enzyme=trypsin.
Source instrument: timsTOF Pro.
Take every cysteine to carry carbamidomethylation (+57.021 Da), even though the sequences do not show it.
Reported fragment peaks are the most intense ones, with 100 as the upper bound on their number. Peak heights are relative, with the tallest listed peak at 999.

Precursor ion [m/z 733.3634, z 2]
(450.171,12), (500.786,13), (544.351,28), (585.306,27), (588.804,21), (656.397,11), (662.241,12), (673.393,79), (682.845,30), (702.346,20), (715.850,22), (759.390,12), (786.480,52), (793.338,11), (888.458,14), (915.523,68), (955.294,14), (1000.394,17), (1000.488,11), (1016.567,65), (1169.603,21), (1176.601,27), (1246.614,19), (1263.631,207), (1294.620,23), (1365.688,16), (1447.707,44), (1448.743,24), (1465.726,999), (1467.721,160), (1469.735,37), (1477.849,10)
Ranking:
#1 TTSCTEIEQLRK - 99%
Calculated monoisotopic mass: 1464.7242 Da
Precursor error: -8.2 ppm
Explained intensity: 76%
Bond coverage: 8 of 11
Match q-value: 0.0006
Neutral mass: 1464.712 Da
Fragment matches: prec 1465.73; y10 1263.63; y5 673.39; y7 915.52; y8 1016.57; y6 786.48; y11^2 682.85; y4 544.35; y9 1176.60; y9^2 588.80; y10-NH3 1246.61; b6-H2O 662.24; b7 793.34